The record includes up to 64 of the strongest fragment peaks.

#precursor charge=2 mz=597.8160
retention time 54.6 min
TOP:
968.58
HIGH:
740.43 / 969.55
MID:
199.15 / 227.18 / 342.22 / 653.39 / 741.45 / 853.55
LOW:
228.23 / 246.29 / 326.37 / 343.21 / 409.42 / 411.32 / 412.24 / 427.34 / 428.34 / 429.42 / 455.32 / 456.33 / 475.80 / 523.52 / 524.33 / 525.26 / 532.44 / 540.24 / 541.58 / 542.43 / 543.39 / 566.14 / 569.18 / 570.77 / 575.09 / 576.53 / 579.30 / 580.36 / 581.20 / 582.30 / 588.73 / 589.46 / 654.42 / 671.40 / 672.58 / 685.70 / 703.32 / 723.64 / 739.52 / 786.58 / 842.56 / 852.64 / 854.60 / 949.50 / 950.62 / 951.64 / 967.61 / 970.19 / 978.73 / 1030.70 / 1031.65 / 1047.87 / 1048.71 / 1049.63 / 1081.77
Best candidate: LIDLSEN[+0.9840]YVK
Match confidence: 98%
Modified residues: deamidation on N7 | Mass error: -0.4 ppm | Backbone bonds with an ion: 9 of 9 | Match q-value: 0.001 | Protein match: Magnesium-transporting ATPase, P-type 1 (mgtB, A0A9X8RMH2) | Location: 429-438 | Protein's organism: Clostridioides difficile | Observed mass: 1193.617 Da | Order taken from the database: none
Ions assigned: a2 = 199.15, b2 = 227.18, b3 = 342.22, y3 = 409.42, a4 or y7++ = 427.34, b4 = 455.32, b4 iso1 = 456.33, y4 = 524.33, y4 iso1 = 525.26, y9++ = 541.58, b5 = 542.43, b5 iso1 = 543.39, prec-H2O++ = 588.73, y5 = 653.39, b6 = 671.40, b6 iso1 = 672.58, y6 = 740.43, y6 iso1 = 741.45, b7 = 786.58, y7 = 853.55, y7 iso1 = 854.60, b8 = 949.50, y8-H2O = 950.62, y8-H2O iso1 = 951.64, y8 = 968.58, y8 iso1 = 969.55, b9-H2O = 1030.70, b9 = 1048.71, b9 iso1 = 1049.63

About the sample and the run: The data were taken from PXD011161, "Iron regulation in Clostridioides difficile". Sample from Clostridioides difficile 050-P50-2011. Recorded for this sample: material: cells (cytoplasmic proteome); genotype: wild type; treatment: high iron; dose: 15 µM iron; time: exponential growth phase; medium: Clostridium difficile minimal medium (CDMM). Digest: trypsin. For these measurements the instrument was LTQ Orbitrap Elite and fragmentation was done by CID. Fragment masses are of low resolution, good to about 0.5 m/z.